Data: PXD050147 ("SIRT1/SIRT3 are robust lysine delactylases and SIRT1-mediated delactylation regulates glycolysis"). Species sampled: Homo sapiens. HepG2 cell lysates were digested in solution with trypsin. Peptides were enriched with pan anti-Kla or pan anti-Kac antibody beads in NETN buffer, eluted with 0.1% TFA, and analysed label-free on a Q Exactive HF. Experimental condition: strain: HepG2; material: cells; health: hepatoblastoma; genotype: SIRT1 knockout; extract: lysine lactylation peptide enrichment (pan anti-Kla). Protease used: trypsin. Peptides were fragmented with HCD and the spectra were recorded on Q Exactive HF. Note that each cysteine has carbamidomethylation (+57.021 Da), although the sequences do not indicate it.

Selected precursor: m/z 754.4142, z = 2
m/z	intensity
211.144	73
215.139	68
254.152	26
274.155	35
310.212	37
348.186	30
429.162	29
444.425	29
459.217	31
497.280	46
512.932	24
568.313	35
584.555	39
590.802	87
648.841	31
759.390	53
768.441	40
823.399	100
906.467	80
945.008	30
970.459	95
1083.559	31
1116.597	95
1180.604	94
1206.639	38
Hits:
  LTLPLFGAM(+15.99)K(+72.02)GGSK 40%
Labelled peaks:
mz,ion
348.186,y4
823.399,y8
970.459,y9
1083.559,y10
1180.604,y11
590.802,y11++
215.139,b2
906.467,y9-CH4SO
310.212,b3-H2O
211.144,int LP